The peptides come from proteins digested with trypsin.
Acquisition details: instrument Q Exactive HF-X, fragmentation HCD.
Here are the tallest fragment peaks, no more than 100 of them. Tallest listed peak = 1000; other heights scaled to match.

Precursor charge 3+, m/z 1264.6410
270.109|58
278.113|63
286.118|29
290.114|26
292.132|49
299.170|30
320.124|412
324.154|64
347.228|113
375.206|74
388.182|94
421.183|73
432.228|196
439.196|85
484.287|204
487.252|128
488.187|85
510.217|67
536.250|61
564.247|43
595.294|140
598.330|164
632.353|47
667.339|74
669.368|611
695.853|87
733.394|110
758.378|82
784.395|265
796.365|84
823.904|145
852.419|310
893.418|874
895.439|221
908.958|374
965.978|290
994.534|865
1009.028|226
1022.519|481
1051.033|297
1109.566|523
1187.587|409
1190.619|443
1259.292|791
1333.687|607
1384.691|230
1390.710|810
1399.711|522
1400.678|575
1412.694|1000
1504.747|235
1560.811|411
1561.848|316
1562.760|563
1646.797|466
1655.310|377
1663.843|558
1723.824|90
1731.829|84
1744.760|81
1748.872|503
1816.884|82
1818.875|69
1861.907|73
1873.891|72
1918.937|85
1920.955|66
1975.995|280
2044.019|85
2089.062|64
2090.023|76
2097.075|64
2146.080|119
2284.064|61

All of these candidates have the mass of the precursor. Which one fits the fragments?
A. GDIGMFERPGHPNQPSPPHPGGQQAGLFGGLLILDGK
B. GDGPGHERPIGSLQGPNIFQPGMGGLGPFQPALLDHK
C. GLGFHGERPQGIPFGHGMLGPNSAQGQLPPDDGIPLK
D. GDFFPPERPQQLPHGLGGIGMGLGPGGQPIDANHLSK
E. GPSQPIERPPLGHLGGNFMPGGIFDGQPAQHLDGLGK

D: GDFFPPERPQQLPHGLGGIGMGLGPGGQPIDANHLSK.

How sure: very high, 99%
Ions assigned:
292.132 → a3
320.124 → b3
324.154 → internal-PPE
347.228 → y3
484.287 → y4
536.250 → a5
564.247 → b5
598.330 → y5
667.339 → y13(2+)
669.368 → y6
695.853 → y14(2+)
784.395 → y7
823.904 → b14(2+)
852.419 → b15(2+)
908.958 → b16(2+)
965.978 → b18(2+)
994.534 → y9
1022.519 → b19(2+)
1051.033 → b20(2+)
1190.619 → y25(2+)
1333.687 → y13
1384.691 → a12
1390.710 → y14
1399.711 → b28(2+)
1412.694 → b12
1504.747 → b30(2+)
1560.811 → y16
1646.797 → b14
1731.829 → y18-NH3
1748.872 → y18
1816.884 → b16
1975.995 → y21
2044.019 → b19
2089.062 → y22
2146.080 → y23